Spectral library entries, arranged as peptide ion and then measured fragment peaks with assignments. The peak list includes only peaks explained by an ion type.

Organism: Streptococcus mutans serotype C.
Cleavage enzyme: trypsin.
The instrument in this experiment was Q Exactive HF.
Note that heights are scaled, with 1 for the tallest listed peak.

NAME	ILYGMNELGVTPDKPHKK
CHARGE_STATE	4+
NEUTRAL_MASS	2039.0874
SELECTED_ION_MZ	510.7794
(147.113, 0.14) y1+
(157.097, 0.17) internal GV
(199.181, 0.74) a2+
(213.087, 0.09) internal PD
(227.175, 0.31) b2+
(235.120, 0.11) internal PH
(240.135, 0.16) internal GVT-H2O
(258.145, 0.12) internal GVT
(275.208, 0.12) y2+
(357.174, 0.11) internal NEL
(363.212, 0.12) internal KPH
(425.250, 0.70) y7++
(475.776, 0.39) y8++
(553.818, 0.45) y10++
(637.412, 0.42) y5+
(703.389, 0.13) internal PDKPHK
(752.438, 0.09) y6+
(821.383, 0.11) b7+
(849.493, 1.00) y7+
(1106.616, 0.16) y10+
Certainty: 99%

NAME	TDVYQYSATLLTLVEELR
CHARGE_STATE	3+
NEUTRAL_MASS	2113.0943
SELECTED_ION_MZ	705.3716
(175.119, 0.15) y1+
(217.081, 0.41) b2+
(288.203, 0.42) y2+
(292.128, 0.13) internal YQ
(316.151, 0.14) b3+
(546.286, 0.39) y4+
(607.271, 0.07) b5+
(645.355, 1.00) y5+
(758.437, 0.44) y6+
(859.487, 0.89) y7+
(972.566, 0.41) y8+
(1011.440, 0.11) b9-H2O+
Certainty: 99%